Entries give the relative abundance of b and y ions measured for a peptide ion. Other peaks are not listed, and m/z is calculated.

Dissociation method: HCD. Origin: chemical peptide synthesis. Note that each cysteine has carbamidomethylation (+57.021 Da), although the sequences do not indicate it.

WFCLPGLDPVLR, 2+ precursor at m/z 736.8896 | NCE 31
(175.119 : 8) <y1>;
(334.155 : 14) <b2>;
(484.324 : 44) <y4>;
(494.186 : 34) <b3>;
(769.457 : 4) <y7>;
(866.509 : 100) <y8>;
(979.594 : 6) <y9>;
(1139.624 : 9) <y10>

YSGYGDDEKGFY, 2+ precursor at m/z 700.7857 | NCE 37
(182.081 : 61) <y1>;
(251.103 : 65) <b2>;
(308.124 : 38) <b3>;
(329.150 : 21) <y2>;
(514.266 : 100) <y4>;
(528.209 : 5) <b5>;
(643.309 : 22) <y5>;
(758.336 : 14) <y6>;
(873.362 : 9) <y7>;
(930.384 : 39) <y8>;
(1072.422 : 7) <b10>;
(1093.447 : 6) <y9>;
(1150.469 : 9) <y10>;
(1237.501 : 7) <y11>

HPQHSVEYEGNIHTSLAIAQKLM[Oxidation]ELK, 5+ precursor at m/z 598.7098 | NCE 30
(147.113 : 94) <y1>;
(235.119 : 43) <b2>;
(250.622 : 50) <b4++>;
(260.197 : 90) <y2>;
(294.138 : 96) <b5++>;
(343.672 : 40) <b6++>;
(363.178 : 15) <b3>;
(389.231 : 11) <y6++>;
(408.193 : 100) <b7++>;
(488.778 : 12) <y8++>;
(489.725 : 35) <b8++>;
(500.236 : 55) <b4>;
(510.236 : 8) <b13+++>;
(533.636 : 8) <y14+++>;
(536.275 : 16) <y4>;
(554.246 : 31) <b9++>;
(572.929 : 10) <b15+++>;
(587.268 : 15) <b5>;
(610.624 : 16) <b16+++>;
(628.352 : 36) <y17+++>;
(634.303 : 30) <b17+++>;
(639.779 : 33) <b11++>;
(649.359 : 82) <y5>;
(671.366 : 37) <y18+++>;
(680.897 : 14) <y12++>;
(725.721 : 38) <y19+++>;
(731.421 : 52) <y13++>;
(777.454 : 68) <y6>;
(799.950 : 41) <y14++>;
(815.374 : 16) <b14++>;
(815.379 : 16) <b7>;
(905.512 : 35) <y7>;
(950.950 : 60) <b17++>;
(976.550 : 45) <y8>;
(1006.546 : 13) <y18++>

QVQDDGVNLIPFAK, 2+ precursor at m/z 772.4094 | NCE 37
(147.113 : 9) <y1>;
(218.150 : 29) <y2>;
(228.134 : 15) <b2>;
(356.193 : 2) <b3>;
(365.218 : 15) <y3>;
(462.271 : 100) <y4>;
(575.355 : 7) <y5>;
(643.268 : 1) <b6>;
(688.439 : 2) <y6>;
(742.337 : 3) <b7>;
(802.482 : 4) <y7>;
(856.380 : 1) <b8>;
(958.572 : 2) <y9>;
(1073.599 : 1) <y10>;
(1188.626 : 2) <y11>;
(1316.684 : 1) <y12>

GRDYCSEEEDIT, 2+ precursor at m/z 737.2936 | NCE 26
(120.066 : 6) <y1>;
(214.130 : 2) <b2>;
(233.150 : 10) <y2>;
(329.157 : 1) <b3>;
(348.177 : 1) <y3>;
(434.666 : 2) <b7++>;
(477.219 : 1) <y4>;
(492.220 : 6) <b4>;
(499.188 : 12) <b8++>;
(563.709 : 11) <b9++>;
(606.262 : 1) <y5>;
(621.222 : 51) <b10++>;
(652.251 : 19) <b5>;
(677.764 : 7) <b11++>;
(739.283 : 8) <b6>;
(822.336 : 1) <y7>;
(868.325 : 25) <b7>;
(997.368 : 20) <b8>;
(1126.411 : 14) <b9>;
(1241.438 : 100) <b10>;
(1354.522 : 6) <b11>

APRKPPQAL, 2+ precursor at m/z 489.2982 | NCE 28
(132.102 : 4) <y1>;
(169.097 : 3) <b2>;
(203.139 : 5) <y2>;
(275.677 : 3) <b5++>;
(324.203 : 5) <b6++>;
(325.198 : 5) <b3>;
(331.198 : 33) <y3>;
(388.232 : 100) <b7++>;
(405.253 : 1) <y7++>;
(423.751 : 98) <b8++>;
(428.250 : 9) <y4>;
(453.293 : 26) <b4>;
(453.780 : 18) <y8++>;
(525.303 : 26) <y5>;
(550.346 : 9) <b5>;
(647.399 : 5) <b6>;
(653.398 : 5) <y6>;
(775.457 : 10) <b7>;
(809.499 : 3) <y7>;
(846.494 : 1) <b8>;
(906.552 : 2) <y8>

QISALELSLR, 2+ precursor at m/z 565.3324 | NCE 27
(175.119 : 6) <y1>;
(242.150 : 23) <b2>;
(288.203 : 5) <y2>;
(309.184 : 1) <y5++>;
(329.182 : 4) <b3>;
(365.727 : 8) <y6++>;
(375.235 : 24) <y3>;
(400.219 : 3) <b4>;
(401.245 : 1) <y7++>;
(444.761 : 4) <y8++>;
(488.319 : 40) <y4>;
(501.303 : 1) <y9++>;
(513.303 : 1) <b5>;
(617.362 : 70) <y5>;
(642.346 : 1) <b6>;
(730.446 : 43) <y6>;
(755.430 : 1) <b7>;
(801.483 : 18) <y7>;
(888.515 : 100) <y8>;
(1001.599 : 3) <y9>

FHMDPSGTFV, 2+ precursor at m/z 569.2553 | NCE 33
(118.086 : 91) <y1>;
(265.155 : 73) <y2>;
(285.135 : 74) <b2>;
(416.175 : 26) <b3>;
(437.182 : 13) <b8++>;
(531.202 : 100) <b4>;
(628.255 : 21) <b5>;
(772.308 : 32) <b7>;
(873.356 : 95) <b8>;
(1020.424 : 20) <b9>

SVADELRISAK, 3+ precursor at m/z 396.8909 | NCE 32
(147.113 : 42) <y1>;
(187.108 : 32) <b2>;
(218.150 : 13) <y2>;
(258.145 : 2) <b3>;
(287.687 : 1) <y5++>;
(305.182 : 13) <y3>;
(344.229 : 14) <y6++>;
(408.751 : 29) <y7++>;
(418.266 : 6) <y4>;
(466.264 : 32) <y8++>;
(501.783 : 100) <y9++>;
(551.317 : 3) <y10++>;
(574.367 : 14) <y5>;
(687.451 : 25) <y6>;
(816.494 : 24) <y7>;
(931.521 : 21) <y8>;
(1002.558 : 3) <y9>

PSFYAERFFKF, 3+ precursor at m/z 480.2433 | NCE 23
(166.086 : 33) <y1>;
(185.092 : 14) <b2>;
(294.181 : 5) <y2>;
(332.160 : 3) <b3>;
(372.713 : 1) <y5++>;
(426.206 : 2) <b7++>;
(472.753 : 5) <y7++>;
(495.224 : 2) <b4>;
(499.740 : 4) <b8++>;
(554.285 : 14) <y8++>;
(573.274 : 6) <b9++>;
(627.819 : 58) <y9++>;
(637.322 : 21) <b10++>;
(671.335 : 100) <y10++>;
(744.419 : 1) <y5>;
(873.462 : 1) <y6>;
(944.499 : 4) <y7>;
(998.473 : 2) <b8>;
(1107.562 : 2) <y8>;
(1145.542 : 4) <b9>

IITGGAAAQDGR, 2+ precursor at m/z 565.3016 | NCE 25
(175.119 : 1) <y1>;
(227.175 : 51) <b2>;
(232.140 : 6) <y2>;
(309.154 : 1) <y6++>;
(328.223 : 11) <b3>;
(344.672 : 1) <y7++>;
(347.167 : 3) <y3>;
(373.183 : 2) <y8++>;
(385.245 : 2) <b4>;
(401.694 : 2) <y9++>;
(442.266 : 2) <b5>;
(452.218 : 39) <y10++>;
(475.226 : 7) <y4>;
(508.760 : 7) <y11++>;
(513.303 : 4) <b6>;
(546.263 : 17) <y5>;
(584.340 : 3) <b7>;
(617.300 : 20) <y6>;
(655.377 : 1) <b8>;
(688.337 : 7) <y7>;
(745.359 : 12) <y8>;
(783.436 : 1) <b9>;
(802.380 : 25) <y9>;
(898.463 : 1) <b10>;
(903.428 : 100) <y10>;
(955.484 : 1) <b11>;
(1016.512 : 3) <y11>

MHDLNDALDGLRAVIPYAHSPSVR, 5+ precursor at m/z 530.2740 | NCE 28
(306.134 : 5) <b5++>;
(341.685 : 13) <y6++>;
(363.647 : 14) <b6++>;
(377.204 : 5) <y7++>;
(384.134 : 5) <b3>;
(399.166 : 4) <b7++>;
(458.272 : 13) <y4>;
(497.218 : 7) <b4>;
(507.262 : 29) <y9++>;
(541.642 : 27) <y15+++>;
(545.304 : 15) <y5>;
(579.985 : 90) <y16+++>;
(611.261 : 9) <b5>;
(613.338 : 10) <y11++>;
(617.679 : 100) <y17+++>;
(641.358 : 25) <y18+++>;
(679.701 : 9) <y19+++>;
(682.363 : 13) <y6>;
(726.288 : 36) <b6>;
(753.400 : 6) <y7>;
(797.325 : 20) <b7>